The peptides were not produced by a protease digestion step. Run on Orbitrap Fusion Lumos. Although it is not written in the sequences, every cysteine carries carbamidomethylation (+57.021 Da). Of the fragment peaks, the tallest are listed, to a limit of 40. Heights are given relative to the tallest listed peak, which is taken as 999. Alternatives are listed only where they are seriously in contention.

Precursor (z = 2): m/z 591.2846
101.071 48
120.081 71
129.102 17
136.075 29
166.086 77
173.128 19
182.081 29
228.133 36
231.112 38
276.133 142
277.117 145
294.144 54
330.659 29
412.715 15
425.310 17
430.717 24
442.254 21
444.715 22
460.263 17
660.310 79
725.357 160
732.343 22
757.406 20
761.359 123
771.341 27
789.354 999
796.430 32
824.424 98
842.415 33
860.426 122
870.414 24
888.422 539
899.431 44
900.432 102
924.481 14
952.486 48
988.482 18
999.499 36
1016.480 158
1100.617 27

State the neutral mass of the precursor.
1180.555 Da, found by subtracting 1.00728 from the m/z and multiplying the difference by 2.

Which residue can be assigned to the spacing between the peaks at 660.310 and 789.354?
The match is glutamate (E): gap 129.044, residue mass 129.043.

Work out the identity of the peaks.
166.09: y(1) +F; 294.14: y(2) +Q; 660.31: b(5); 330.66: b(5)^2; 789.35: b(6) +E; 888.42: b(7) +V; 444.72: b(7)^2; 1016.48: b(8) +Q; 276.13: y(2)-H2O; 277.12: y(2)-NH3; 725.36: b(6)-CH4SO; 771.34: b(6)-H2O; 824.42: b(7)-CH4SO; 870.41: b(7)-H2O; 952.49: b(8)-CH4SO; 761.36: a(6); 860.43: a(7); 988.48: a(8); 228.13: int VQ; 101.07: imm Q; 120.08: imm F

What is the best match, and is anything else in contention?
1) M[Oxidation]LRNEEVQF: 0.99

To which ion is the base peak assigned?
m/z 789.354 is labelled b(6), which refers to the first 6 residues (MLRNEE), charge 1+.

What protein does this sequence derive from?
Ribosomal oxygenase 1 (RIOX1, Q9H6W3, Homo sapiens), residues 250 to 258.